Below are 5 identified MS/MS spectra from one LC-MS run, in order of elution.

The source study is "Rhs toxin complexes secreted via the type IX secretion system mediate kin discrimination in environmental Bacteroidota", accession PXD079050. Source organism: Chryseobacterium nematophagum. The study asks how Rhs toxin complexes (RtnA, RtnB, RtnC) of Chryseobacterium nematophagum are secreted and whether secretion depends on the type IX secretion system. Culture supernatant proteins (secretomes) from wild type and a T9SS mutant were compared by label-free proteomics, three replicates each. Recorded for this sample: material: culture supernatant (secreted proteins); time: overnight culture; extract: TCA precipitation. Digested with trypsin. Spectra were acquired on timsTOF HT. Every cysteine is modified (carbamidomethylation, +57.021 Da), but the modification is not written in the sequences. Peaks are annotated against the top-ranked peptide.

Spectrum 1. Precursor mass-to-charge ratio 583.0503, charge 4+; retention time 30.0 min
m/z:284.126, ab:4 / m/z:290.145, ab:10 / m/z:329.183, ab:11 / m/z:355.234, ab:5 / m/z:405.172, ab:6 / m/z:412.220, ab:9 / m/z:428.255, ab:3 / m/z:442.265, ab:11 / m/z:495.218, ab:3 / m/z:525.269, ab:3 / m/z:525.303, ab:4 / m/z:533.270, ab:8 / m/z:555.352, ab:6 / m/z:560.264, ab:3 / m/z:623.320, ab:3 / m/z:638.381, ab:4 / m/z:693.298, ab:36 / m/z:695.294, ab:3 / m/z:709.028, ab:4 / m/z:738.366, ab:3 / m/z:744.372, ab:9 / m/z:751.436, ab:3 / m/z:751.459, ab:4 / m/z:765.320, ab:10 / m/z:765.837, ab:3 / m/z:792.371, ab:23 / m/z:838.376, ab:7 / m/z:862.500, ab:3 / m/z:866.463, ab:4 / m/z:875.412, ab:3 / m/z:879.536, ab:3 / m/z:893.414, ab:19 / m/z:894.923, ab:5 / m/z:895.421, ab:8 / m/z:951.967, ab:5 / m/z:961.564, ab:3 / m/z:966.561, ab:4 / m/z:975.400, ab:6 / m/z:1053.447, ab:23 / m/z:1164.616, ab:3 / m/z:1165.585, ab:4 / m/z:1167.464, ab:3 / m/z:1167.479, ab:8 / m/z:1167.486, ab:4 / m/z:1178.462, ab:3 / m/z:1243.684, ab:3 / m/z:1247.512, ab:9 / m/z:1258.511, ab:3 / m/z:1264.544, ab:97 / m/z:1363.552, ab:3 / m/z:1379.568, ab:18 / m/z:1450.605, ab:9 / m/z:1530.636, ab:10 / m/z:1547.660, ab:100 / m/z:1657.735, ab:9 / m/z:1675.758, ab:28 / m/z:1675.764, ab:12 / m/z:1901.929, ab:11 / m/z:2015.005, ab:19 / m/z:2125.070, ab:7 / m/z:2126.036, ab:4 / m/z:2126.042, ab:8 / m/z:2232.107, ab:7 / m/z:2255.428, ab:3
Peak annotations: 290.145 = y2, 405.172 = y3, 533.270 = y4, 693.298 = y5, 792.371 = y6, 893.414 = y7, 1053.447 = y8, 1167.486 = y9, 1264.544 = y10, 1379.568 = y11, 1450.605 = y12, 1547.660 = y13, 1675.758 = y14, 838.376 = y14++, 894.923 = y15++, 1901.929 = y16, 2015.005 = y17, 428.255 = b4, 875.412 = y7-H2O, 1247.512 = y10-NH3, 1530.636 = y13-NH3, 765.320 = y13-H2O++, 1657.735 = y14-H2O, 2125.070 = y18-H2O, 2126.036 = y18-NH3, 284.126 = int PAD, 329.183 = int SQL, 355.234 = int QLL, 412.220 = int KPAD, 442.265 = int SQLL, 495.218 = int PADPN, 895.421 = y15++ iso1
Proposed peptides:
* VSQLLIKPADPNCTVCKDDR, 99%

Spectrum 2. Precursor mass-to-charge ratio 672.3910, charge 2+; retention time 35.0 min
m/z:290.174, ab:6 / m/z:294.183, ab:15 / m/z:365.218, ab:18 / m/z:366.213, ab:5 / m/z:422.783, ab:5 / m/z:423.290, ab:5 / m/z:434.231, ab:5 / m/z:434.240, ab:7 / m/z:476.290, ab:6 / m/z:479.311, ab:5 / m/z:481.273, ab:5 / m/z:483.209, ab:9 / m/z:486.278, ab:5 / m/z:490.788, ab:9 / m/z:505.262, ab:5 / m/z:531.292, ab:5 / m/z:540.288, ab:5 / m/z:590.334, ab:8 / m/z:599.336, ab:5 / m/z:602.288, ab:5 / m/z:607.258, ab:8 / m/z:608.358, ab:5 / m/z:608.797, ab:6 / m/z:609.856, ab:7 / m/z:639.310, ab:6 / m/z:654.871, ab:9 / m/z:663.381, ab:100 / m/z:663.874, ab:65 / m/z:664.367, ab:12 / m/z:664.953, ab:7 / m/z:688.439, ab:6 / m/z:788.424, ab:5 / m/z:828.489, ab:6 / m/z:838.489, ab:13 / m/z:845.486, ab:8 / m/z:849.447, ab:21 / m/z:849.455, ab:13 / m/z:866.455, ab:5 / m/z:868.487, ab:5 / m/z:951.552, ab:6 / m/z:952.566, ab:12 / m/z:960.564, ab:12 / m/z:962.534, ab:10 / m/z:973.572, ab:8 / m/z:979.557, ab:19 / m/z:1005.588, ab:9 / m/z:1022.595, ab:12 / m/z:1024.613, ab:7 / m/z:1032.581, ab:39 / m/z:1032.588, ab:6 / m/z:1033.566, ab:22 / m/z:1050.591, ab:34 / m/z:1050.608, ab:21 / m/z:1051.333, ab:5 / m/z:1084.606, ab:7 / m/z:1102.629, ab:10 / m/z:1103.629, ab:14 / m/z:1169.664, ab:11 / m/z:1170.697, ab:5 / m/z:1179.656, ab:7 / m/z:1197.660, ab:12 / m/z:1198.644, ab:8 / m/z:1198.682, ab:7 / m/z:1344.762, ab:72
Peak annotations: 294.183 = y2, 365.218 = y3, 688.439 = y6, 1102.629 = y9, 608.358 = y10++, 979.557 = b8, 1050.591 = b9, 1197.660 = b10, 599.336 = b10++, 1084.606 = y9-H2O, 1198.682 = y10-NH3, 483.209 = b4-NH3, 639.310 = b5-NH3, 849.447 = b7-NH3, 962.534 = b8-NH3, 481.273 = b8-H2O++, 1032.581 = b9-H2O, 1033.566 = b9-NH3, 1179.656 = b10-H2O, 590.334 = b10-H2O++, 1022.595 = a9, 1169.664 = a10, 663.381 = precursor-H2O++, 663.874 = precursor-NH3++
Proposed peptides:
* QLEERPIIAFK, 99%

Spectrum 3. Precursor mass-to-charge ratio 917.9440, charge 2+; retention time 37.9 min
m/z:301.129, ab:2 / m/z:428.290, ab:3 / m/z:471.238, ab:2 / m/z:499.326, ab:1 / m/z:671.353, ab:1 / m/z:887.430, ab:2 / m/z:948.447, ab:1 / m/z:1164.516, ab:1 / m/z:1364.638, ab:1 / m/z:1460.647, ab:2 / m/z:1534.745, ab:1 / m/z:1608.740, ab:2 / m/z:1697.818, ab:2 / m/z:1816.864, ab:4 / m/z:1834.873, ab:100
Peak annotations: 948.447 = y8, 1164.516 = y10, 1364.638 = y12, 1534.745 = y14, 1697.818 = y15, 301.129 = b2, 471.238 = b4, 671.353 = b6, 887.430 = b8, 1460.647 = b13, 1834.873 = precursor
Proposed peptides:
* HYGISITDLCGNEVEK, 90%

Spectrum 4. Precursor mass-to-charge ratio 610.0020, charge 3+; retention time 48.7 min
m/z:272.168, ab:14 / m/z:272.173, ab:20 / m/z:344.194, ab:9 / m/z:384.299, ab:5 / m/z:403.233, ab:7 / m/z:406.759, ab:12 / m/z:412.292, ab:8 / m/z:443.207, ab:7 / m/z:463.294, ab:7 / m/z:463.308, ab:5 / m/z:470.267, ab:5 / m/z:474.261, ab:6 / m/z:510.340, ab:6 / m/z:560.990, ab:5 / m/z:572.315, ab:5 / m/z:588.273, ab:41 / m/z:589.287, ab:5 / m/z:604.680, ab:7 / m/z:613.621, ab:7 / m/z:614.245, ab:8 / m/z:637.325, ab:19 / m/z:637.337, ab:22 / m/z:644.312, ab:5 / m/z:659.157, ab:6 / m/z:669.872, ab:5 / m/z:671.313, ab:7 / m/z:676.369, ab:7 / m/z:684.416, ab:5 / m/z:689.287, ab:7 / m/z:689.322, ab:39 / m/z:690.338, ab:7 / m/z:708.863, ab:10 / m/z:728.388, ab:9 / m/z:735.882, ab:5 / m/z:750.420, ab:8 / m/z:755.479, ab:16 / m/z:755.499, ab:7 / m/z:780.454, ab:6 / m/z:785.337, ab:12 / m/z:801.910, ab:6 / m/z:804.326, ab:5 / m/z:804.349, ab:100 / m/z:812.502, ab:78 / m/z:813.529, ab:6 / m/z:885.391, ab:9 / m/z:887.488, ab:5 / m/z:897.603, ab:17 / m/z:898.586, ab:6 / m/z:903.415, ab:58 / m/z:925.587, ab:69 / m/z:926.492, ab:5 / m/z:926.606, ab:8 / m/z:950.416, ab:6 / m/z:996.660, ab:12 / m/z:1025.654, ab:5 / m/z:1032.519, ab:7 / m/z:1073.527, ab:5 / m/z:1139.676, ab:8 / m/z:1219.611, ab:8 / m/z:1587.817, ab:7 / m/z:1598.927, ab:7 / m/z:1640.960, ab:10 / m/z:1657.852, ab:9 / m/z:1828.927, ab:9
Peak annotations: 272.173 = y2, 588.273 = y5, 689.322 = y6, 804.349 = y7, 903.415 = y8, 1073.527 = y10, 708.863 = y13++, 412.292 = b4, 755.479 = b7, 812.502 = b8, 406.759 = b8++, 925.587 = b9, 463.294 = b9++, 1139.676 = b11, 671.313 = y6-H2O, 443.207 = y8-H2O++, 384.299 = a4, 344.194 = int PVF
Proposed peptides:
* KLGIPVFGIVDTNSDPR, 99%

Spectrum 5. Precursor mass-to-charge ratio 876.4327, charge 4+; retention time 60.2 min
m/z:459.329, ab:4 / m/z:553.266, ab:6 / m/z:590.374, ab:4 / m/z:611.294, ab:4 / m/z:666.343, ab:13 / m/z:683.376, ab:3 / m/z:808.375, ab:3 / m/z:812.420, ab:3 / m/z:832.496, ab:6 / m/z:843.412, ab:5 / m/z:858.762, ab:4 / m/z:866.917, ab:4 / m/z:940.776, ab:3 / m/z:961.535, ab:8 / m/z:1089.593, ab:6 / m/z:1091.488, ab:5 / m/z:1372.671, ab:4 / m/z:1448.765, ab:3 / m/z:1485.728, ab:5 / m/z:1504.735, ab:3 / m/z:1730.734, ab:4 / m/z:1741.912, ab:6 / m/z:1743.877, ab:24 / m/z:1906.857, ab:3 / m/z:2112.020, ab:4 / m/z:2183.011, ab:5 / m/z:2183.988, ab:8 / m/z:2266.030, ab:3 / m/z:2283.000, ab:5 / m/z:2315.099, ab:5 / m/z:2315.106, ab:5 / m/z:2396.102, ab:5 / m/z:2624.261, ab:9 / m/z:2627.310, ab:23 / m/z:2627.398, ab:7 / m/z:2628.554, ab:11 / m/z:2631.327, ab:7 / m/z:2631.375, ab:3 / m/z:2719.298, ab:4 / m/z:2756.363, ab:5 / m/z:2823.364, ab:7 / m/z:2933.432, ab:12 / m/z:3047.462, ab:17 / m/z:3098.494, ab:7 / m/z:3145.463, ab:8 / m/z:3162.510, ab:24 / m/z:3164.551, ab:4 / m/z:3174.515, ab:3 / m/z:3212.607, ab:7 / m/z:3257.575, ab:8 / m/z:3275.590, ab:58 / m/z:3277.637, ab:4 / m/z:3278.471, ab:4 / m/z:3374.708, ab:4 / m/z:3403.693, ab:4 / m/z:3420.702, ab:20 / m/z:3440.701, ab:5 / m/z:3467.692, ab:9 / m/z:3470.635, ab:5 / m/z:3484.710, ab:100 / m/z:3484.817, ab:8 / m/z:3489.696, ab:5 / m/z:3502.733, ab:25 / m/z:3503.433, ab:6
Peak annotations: 459.329 = y4, 590.374 = y5, 832.496 = y7, 961.535 = y8, 1089.593 = y9, 2315.106 = y19, 2719.298 = y22, 940.776 = y23+++, 2933.432 = y24, 3047.462 = y25, 3162.510 = y26, 3275.590 = y27, 3374.708 = y28, 683.376 = b6, 3098.494 = y26-CH4SO, 3145.463 = y26-NH3, 3257.575 = y27-H2O, 553.266 = b5-NH3, 666.343 = b6-NH3, 1485.728 = b13-H2O, 808.375 = b14-NH3++, 1091.488 = b18-H2O++, 2283.000 = b19-H2O, 2396.102 = b20-H2O
Proposed peptides:
* QVLDNLTM(+15.99)EKSDLEM(+15.99)QYETLQEELMALKK, 90%